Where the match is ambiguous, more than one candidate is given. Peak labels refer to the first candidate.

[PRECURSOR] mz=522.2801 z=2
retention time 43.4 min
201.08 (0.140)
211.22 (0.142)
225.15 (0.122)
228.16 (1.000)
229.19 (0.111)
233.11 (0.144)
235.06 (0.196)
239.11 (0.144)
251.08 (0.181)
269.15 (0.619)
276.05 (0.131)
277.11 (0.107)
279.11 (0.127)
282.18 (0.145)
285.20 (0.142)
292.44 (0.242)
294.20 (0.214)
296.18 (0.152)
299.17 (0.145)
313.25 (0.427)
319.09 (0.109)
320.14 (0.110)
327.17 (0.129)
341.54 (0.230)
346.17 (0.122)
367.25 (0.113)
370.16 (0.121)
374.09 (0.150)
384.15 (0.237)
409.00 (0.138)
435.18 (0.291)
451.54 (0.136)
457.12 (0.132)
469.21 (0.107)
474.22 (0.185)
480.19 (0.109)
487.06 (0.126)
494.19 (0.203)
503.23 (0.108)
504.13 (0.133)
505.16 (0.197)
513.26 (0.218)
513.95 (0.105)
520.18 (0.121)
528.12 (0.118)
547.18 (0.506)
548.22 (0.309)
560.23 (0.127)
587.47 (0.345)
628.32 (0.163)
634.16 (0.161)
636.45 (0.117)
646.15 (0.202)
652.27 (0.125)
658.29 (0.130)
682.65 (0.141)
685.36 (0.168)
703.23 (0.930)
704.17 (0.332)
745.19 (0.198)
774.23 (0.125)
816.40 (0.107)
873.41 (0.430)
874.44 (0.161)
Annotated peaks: 228.16 is b3 | 251.08 is y2-H2O | 269.15 is y2 | 384.15 is y3 | 513.26 is parent-H2O²⁺ | 547.18 is y4 | 628.32 is y5-H2O | 646.15 is y5 | 703.23 is y6 | 704.17 is y6+i | 816.40 is y7 | 873.41 is y8 | 874.44 is y8+i
Shortlist:
1. GLGLGVYDIH: 0.99
Modified residues: none; Error: +0.9 ppm; Matched intensity: 39%; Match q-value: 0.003; Protein: 5-methyltetrahydropteroyltriglutamate--homocysteine methyltransferase (metE, P80877); Protein positions: 689-698; Species: Bacillus subtilis; Peptide ends: one end was not made by the enzyme

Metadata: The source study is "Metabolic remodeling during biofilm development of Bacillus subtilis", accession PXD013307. The sample comes from Bacillus subtilis subsp. subtilis NCIB 3610 = ATCC 6051 = DSM 10. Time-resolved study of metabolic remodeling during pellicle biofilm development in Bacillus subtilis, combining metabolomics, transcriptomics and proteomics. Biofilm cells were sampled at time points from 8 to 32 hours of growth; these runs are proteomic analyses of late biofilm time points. Conditions of this sample: strain: NCIB 3610; material: pellicle biofilm cells; time: 32 h. Digestion: trypsin. Fragmentation = HCD. Expect fragment mass errors of up to 0.5 m/z.